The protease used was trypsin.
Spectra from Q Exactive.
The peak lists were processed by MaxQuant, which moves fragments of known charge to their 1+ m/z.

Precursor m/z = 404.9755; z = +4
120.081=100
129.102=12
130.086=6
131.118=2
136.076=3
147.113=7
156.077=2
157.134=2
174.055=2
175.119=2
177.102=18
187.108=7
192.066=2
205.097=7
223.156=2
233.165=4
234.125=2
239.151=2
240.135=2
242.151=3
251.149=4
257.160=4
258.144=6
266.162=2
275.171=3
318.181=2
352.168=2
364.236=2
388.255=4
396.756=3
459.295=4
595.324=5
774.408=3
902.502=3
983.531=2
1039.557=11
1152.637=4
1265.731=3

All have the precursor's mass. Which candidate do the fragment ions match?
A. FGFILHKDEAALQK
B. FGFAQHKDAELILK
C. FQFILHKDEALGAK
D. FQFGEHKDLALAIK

FGFILHKDEAALQK (A). The b and y ions that match come to 11 for A, 4 for B, 4 for C and 1 for D.

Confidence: 0.99
Fragment annotation:
immonium F	120.081
y1-18	129.102
y1-17	130.086
y1	147.113
a2	177.102
b2	205.097
int(LH-28)	223.156
int(LQ)	242.151
int(LH)	251.149
y5-17^2	257.160
y2-17	258.144
int(HK)	266.162
y2	275.171
int(GFI)	318.181
b3	352.168
int(ILH)	364.236
y3	388.255
y4	459.295
y7	774.408
y8	902.502
y9	1039.557
y10	1152.637
y11	1265.731